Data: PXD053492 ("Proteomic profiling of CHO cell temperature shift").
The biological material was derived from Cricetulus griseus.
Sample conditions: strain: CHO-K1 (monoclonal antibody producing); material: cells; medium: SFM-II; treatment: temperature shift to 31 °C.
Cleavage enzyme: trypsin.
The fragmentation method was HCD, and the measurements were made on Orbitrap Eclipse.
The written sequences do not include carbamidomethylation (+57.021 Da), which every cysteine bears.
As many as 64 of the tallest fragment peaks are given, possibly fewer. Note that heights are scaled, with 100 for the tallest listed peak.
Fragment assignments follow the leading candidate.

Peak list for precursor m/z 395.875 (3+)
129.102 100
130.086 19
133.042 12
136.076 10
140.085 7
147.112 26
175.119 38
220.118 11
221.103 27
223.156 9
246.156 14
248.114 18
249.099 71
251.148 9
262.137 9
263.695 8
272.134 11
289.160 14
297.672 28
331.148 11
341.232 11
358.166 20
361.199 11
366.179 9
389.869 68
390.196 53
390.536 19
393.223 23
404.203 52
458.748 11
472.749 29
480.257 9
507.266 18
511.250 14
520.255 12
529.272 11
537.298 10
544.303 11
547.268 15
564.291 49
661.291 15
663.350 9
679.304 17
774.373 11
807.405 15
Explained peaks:
175.119 → y1
246.156 → y2
262.137 → b4++
389.869 → precursor-H2O+++
390.196 → precursor-NH3+++
393.223 → y3
507.266 → y4
520.255 → y9-H2O++
529.272 → y9++
547.268 → y5-NH3
564.291 → y5
663.350 → y6
Proposed peptides:
1) KHEQVGNFAR, probability 99%
PTMs: none
Chemical formula: C51H80N18O15
Calculated mass: 1184.6051 Da
Share of listed intensity explained: 33%
Observed mass: 1184.603 Da
Stretches of unproven order: H2-Q4